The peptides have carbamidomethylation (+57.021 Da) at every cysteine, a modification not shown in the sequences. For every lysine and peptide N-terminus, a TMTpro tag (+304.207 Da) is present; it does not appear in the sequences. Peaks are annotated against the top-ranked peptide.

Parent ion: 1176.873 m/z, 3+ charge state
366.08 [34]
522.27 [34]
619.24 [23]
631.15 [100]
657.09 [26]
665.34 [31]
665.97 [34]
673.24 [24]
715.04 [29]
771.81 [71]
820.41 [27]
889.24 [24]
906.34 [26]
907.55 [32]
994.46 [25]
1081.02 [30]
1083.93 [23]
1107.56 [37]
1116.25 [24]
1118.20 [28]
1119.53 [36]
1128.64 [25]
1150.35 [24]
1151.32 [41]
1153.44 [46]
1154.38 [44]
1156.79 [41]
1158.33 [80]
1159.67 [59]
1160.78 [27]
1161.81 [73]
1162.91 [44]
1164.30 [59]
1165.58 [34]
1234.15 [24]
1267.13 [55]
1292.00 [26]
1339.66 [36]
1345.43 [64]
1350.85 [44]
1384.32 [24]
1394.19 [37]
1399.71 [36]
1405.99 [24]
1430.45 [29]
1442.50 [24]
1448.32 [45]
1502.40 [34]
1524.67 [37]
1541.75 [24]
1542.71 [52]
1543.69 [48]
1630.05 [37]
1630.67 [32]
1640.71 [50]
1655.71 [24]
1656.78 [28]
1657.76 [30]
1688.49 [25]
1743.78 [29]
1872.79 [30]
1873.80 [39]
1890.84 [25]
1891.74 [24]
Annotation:
y14 or b12: 1542.71
y17: 1873.80
b12-H2O or y14-H2O: 1524.67
b9-H2O: 1119.53
y4: 522.27
y8: 907.55
b13 13C: 1656.78
y15²⁺: 820.41
b6: 906.34
b13: 1655.71
y27-H3PO4²⁺: 1442.50
y15-H3PO4: 1541.75
b4 or y5-H2O: 619.24
Rank 1: GGEATWSGSEFEISFPDS[Phospho]PGAQAQADHLPR
How sure: 0.85
Next best: none of these, 0.15
Modified residues: phosphorylation on S18
Chemical formula: C145[13C]7H224N39[15N]2O54P
Bond coverage: 5 of 29
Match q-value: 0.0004
Taxon: Mus musculus
Observed mass: 3527.597 Da

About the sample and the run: Sample from Mus musculus. The sample: strain: Collaborative Cross strains (mixed in multiplex); material: kidney; treatment: fasted 6 hours; extract: Fe-NTA phosphopeptide enrichment; multiplexed samples: male and female mice of 58 Collaborative Cross strains plus pooled reference. Protease used: trypsin. MS/MS fragmentation: CID. Fragment m/z values are accurate only to about 0.5.